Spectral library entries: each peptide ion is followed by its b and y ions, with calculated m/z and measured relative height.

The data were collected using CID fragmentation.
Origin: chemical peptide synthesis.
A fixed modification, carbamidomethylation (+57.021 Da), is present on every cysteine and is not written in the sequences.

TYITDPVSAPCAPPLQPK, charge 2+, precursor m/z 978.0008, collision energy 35
372.224   2 (y3)
378.202   4 (b3)
479.250   2 (b4)
504.271   1 (y9^2)
582.361   3 (y5)
583.305   1 (y11^2)
594.277   14 (b5)
679.414   45 (y6)
681.366   13 (y13^2)
691.330   1 (b6)
738.879   3 (y14^2)
750.451   6 (y7)
789.403   7 (y15^2)
790.398   15 (b7)
845.945   5 (y16^2)
877.430   13 (b8)
910.482   3 (y8)
927.477   3 (y17^2)
948.467   62 (b9)
1007.534   100 (y9)
1045.520   1 (b10)
1078.571   21 (y10)
1165.603   26 (y11)
1205.551   2 (b11)
1264.672   2 (y12)
1276.588   30 (b12)
1361.725   51 (y13)
1373.641   1 (b13)
1470.693   1 (b14)
1476.752   6 (y14)
1577.799   4 (y15)
1583.777   5 (b15)
1690.883   1 (y16)
1711.836   14 (b16)
1808.889   1 (b17)

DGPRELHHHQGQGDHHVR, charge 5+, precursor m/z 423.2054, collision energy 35
137.597   1 (y2^2)
137.754   1 (y3^3)
173.056   1 (b2)
175.119   4 (y1)
183.440   1 (y4^3)
206.127   28 (y3^2)
213.608   1 (b4^2)
221.782   1 (y5^3)
240.789   1 (y6^3)
269.137   1 (b7^3)
274.656   100 (y4^2)
278.130   1 (b5^2)
283.476   1 (y7^3)
302.483   1 (y8^3)
334.672   1 (b6^2)
345.169   15 (y9^3)
360.509   9 (b9^3)
360.680   9 (y6^2)
390.855   65 (y10^3)
403.195   27 (b10^3)
403.201   27 (b7^2)
411.246   20 (y3)
424.710   1 (y7^2)
436.542   15 (y11^3)
453.220   15 (y8^2)
464.889   3 (b12^3)
471.731   11 (b8^2)
482.228   18 (y12^3)
483.896   22 (b13^3)
517.250   6 (y9^2)
522.238   92 (b14^3)
540.260   22 (b9^2)
548.305   2 (y4)
555.252   13 (b5)
567.924   3 (b15^3)
585.779   2 (y10^2)
604.289   2 (b10^2)
613.611   1 (b16^3)
614.970   1 (y15^3)
647.321   1 (y16^3)
654.309   1 (y11^2)
663.332   1 (y5)
666.328   1 (y17^3)
668.336   2 (b6)
696.829   1 (b12^2)
720.354   1 (y6)
722.838   1 (y12^2)
725.340   2 (b13^2)
782.854   5 (b14^2)
805.395   3 (b7)
848.412   1 (y7)
905.434   1 (y8)
942.454   1 (b8)
1033.492   1 (y9)

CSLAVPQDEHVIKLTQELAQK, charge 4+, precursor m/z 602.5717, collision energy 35
230.150   3 (y4^2)
248.070   10 (b2)
275.171   1 (y2)
346.208   1 (y3)
353.545   2 (y9^3)
361.154   23 (b3)
391.240   1 (y10^3)
409.224   2 (y7^2)
424.262   1 (y11^3)
432.191   13 (b4)
459.293   3 (y4)
469.949   8 (y12^3)
493.254   1 (b13^3)
512.963   20 (y13^3)
529.814   5 (y9^2)
530.948   13 (b14^3)
531.260   13 (b5)
551.305   3 (y14^3)
569.253   2 (b10^2)
586.356   13 (y10^2)
588.335   8 (y5)
593.992   54 (y15^3)
607.317   1 (b16^3)
618.788   2 (b11^2)
628.312   6 (b6)
635.890   5 (y11^2)
650.331   1 (b17^3)
659.365   92 (y17^3)
675.330   2 (b12^2)
683.044   38 (y18^3)
704.420   9 (y12^2)
711.705   3 (b19^3)
716.394   8 (y6)
739.377   2 (b13^2)
754.391   4 (b20^3)
756.371   2 (b7)
768.941   7 (y13^2)
795.919   8 (b14^2)
817.441   5 (y7)
826.454   14 (y14^2)
846.443   4 (b15^2)
871.398   1 (b8)
890.484   4 (y15^2)
910.472   1 (b16^2)
930.525   7 (y8)
939.010   100 (y16^2)
974.993   1 (b17^2)
988.544   3 (y17^2)
1000.440   1 (b9)
1024.063   1 (y18^2)
1031.536   1 (b18^2)
1058.620   2 (y9)
1067.054   1 (b19^2)
1131.083   1 (b20^2)
1171.704   1 (y10)
1407.832   1 (y12)

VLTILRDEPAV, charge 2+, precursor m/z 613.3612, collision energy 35
189.123   1 (y2)
213.160   7 (b2)
286.176   48 (y3)
314.207   6 (b3)
400.219   1 (y7^2)
406.255   1 (b7^2)
415.219   3 (y4)
427.292   4 (b4)
456.761   1 (y8^2)
470.777   1 (b8^2)
507.285   14 (y9^2)
519.303   24 (b9^2)
530.246   3 (y5)
554.822   62 (b10^2)
563.827   4 (y10^2)
686.347   16 (y6)
696.477   8 (b6)
799.431   23 (y7)
811.504   6 (b7)
912.515   12 (y8)
940.546   100 (b8)
1013.563   42 (y9)
1037.599   1 (b9)
1108.636   7 (b10)
1126.647   1 (y10)

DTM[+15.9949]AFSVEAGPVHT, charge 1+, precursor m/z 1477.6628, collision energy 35
435.154   3 (b4)
453.246   7 (y4)
510.267   27 (y5)
581.304   37 (y6)
582.223   4 (b5)
669.255   2 (b6)
710.347   30 (y7)
768.323   2 (b7)
809.415   11 (y8)
896.447   25 (y9)
897.366   5 (b8)
968.403   8 (b9)
1025.424   11 (b10)
1043.516   13 (y10)
1114.553   15 (y11)
1122.477   1 (b11)
1221.546   8 (b12)
1261.588   6 (y12)
1358.604   100 (b13)
1362.636   62 (y13)

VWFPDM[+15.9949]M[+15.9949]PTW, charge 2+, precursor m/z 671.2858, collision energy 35
205.097   19 (y1)
286.155   25 (b2)
306.145   8 (y2)
403.198   16 (y3)
433.223   40 (b3)
530.276   12 (b4)
550.233   33 (y4)
645.303   23 (b5)
697.268   5 (y5)
792.339   15 (b6)
812.295   7 (y6)
909.348   100 (y7)
939.374   18 (b7)
1036.427   8 (b8)
1056.417   6 (y8)
1137.474   40 (b9)
1242.496   1 (y9)

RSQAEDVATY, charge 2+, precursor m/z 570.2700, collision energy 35
182.081   12 (y1)
244.140   1 (b2)
283.129   30 (y2)
344.156   1 (b6^2)
354.166   10 (y3)
372.199   1 (b3)
393.691   3 (b7^2)
429.209   15 (b8^2)
443.236   2 (b4)
453.234   2 (y4)
479.733   100 (b9^2)
568.261   1 (y5)
572.279   1 (b5)
687.306   6 (b6)
697.304   1 (y6)
768.341   1 (y7)
786.374   27 (b7)
857.411   54 (b8)
896.400   1 (y8)
958.459   39 (b9)

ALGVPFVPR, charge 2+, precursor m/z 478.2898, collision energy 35
175.119   1 (y1)
185.128   4 (b2)
242.150   5 (b3)
272.172   2 (y2)
308.184   2 (y5^2)
341.218   58 (b4)
357.719   1 (y6^2)
371.240   1 (y3)
386.229   1 (y7^2)
438.271   1 (b5)
442.771   1 (y8^2)
518.309   1 (y4)
585.340   1 (b6)
615.361   100 (y5)
684.408   2 (b7)
714.430   1 (y6)
771.451   9 (y7)
781.461   1 (b8)
884.535   1 (y8)

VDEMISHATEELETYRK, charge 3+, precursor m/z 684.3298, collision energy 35
215.103   10 (b2)
233.642   2 (y3^2)
284.166   2 (y4^2)
303.214   3 (y2)
344.145   14 (b3)
348.687   3 (y5^2)
405.229   7 (y6^2)
442.203   5 (b8^2)
466.277   11 (y3)
469.751   6 (y7^2)
475.186   10 (b4)
492.726   3 (b9^2)
534.272   4 (y8^2)
557.248   7 (b10^2)
567.325   24 (y4)
584.796   13 (y9^2)
588.270   13 (b5)
620.314   19 (y10^2)
621.769   8 (b11^2)
675.302   56 (b6)
678.311   12 (b12^2)
688.844   3 (y11^2)
696.367   24 (y5)
732.360   100 (y12^2)
788.902   78 (y13^2)
793.356   2 (b14^2)
809.452   12 (y6)
812.361   3 (b7)
854.422   63 (y14^2)
874.888   1 (b15^2)
883.398   4 (b8)
918.943   85 (y15^2)
938.494   8 (y7)
952.938   8 (b16^2)
984.445   11 (b9)
1067.537   2 (y8)
1113.488   4 (b10)
1168.584   5 (y9)
1239.622   5 (y10)
1242.531   10 (b11)
1355.615   2 (b12)
1376.680   1 (y11)
1463.713   1 (y12)
1484.657   1 (b13)

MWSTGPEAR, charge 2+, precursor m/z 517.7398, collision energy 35
175.119   2 (y1)
236.629   1 (y4^2)
246.156   3 (y2)
265.140   1 (y5^2)
318.127   52 (b2)
359.180   1 (y7^2)
375.199   1 (y3)
405.159   9 (b3)
452.220   4 (y8^2)
472.251   10 (y4)
506.207   3 (b4)
529.273   16 (y5)
563.228   4 (b5)
630.321   14 (y6)
660.281   1 (b6)
717.353   100 (y7)
789.324   2 (b7)
860.361   1 (b8)
903.432   9 (y8)